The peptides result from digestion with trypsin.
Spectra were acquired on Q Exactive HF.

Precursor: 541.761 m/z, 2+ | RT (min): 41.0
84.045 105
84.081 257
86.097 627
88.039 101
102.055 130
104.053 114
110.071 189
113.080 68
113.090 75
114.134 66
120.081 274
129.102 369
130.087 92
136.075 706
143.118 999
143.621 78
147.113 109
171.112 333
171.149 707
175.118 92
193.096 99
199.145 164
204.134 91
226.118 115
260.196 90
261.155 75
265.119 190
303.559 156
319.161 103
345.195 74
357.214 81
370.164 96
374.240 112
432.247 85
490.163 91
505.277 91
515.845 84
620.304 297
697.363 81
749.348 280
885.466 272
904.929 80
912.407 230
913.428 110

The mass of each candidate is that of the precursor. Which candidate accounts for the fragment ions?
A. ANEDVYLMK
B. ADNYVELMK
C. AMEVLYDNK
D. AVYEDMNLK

(D)
Matched b and y ions stand at 1 for A, 1 for B, 2 for C and 8 for D.

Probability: 0.99
Assignments:
| m/z | ion |
|---|---|
| 147.113 | y1 |
| 260.196 | y2 |
| 374.240 | y3 |
| 505.277 | y4 |
| 620.304 | y5 |
| 749.348 | y6 |
| 912.407 | y7 |
| 171.112 | b2 |
| 129.102 | y1-H2O |
| 130.087 | y1-NH3 |
| 357.214 | y3-NH3 |
| 143.118 | a2 |
| 84.045 | imm E-H2O |
| 84.081 | imm K-NH3 |
| 86.097 | imm L/I |
| 88.039 | imm D |
| 102.055 | imm E |
| 104.053 | imm M |
| 136.075 | imm Y |